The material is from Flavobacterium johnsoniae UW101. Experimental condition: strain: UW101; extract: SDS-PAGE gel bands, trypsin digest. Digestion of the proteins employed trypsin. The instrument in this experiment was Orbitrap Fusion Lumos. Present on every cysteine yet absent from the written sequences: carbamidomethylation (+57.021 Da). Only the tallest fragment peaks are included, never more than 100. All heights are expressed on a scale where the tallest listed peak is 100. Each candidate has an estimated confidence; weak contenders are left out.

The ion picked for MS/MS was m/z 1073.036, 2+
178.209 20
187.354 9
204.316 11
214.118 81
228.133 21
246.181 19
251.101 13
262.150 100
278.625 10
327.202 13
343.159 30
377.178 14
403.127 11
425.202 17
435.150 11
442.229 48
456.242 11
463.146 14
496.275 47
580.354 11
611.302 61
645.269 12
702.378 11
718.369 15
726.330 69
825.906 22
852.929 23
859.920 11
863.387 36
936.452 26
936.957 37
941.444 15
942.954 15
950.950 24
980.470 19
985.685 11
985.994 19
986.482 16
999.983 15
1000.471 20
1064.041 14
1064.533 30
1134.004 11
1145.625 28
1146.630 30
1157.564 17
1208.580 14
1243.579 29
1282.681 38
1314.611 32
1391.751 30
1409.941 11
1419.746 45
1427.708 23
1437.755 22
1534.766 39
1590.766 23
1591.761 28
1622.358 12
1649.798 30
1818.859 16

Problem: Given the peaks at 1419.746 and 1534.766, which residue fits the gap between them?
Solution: The gap is 115.020, which matches asparagine (N) with deamidation, residue mass 115.027.

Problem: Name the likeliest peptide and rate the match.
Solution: VNLDIYLASRHHN[+0.9840]DSYVK 0.98

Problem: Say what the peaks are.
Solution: {"214.12": "b2", "228.13": "internal NL", "246.18": "y2", "251.10": "internal SY", "327.20": "b3", "343.16": "internal NLD", "425.20": "b4-17", "442.23": "b4", "456.24": "internal NLDI", "496.28": "y4", "611.30": "y5", "718.37": "b6", "726.33": "y6", "859.92": "b15-18(2+)", "863.39": "y7", "941.44": "b16-18(2+)", "999.98": "b17(2+)", "1064.04": "precursor-18(2+)", "1064.53": "precursor-17(2+)", "1145.63": "b10", "1146.63": "b10 13C", "1243.58": "y10", "1282.68": "b11", "1314.61": "y11", "1391.75": "a12", "1419.75": "b12", "1427.71": "y12", "1534.77": "b13", "1590.77": "y13", "1591.76": "y13 13C", "1649.80": "b14", "1818.86": "y15"}

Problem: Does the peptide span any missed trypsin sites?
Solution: Missed sites: 1, after R10.

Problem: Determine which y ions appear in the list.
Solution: y2, y4, y5, y6, y7, y10, y11, y12, y13 and y15.

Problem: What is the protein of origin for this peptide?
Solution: Porin (Fjoh_1779, A5FJ03), residues 123 to 140.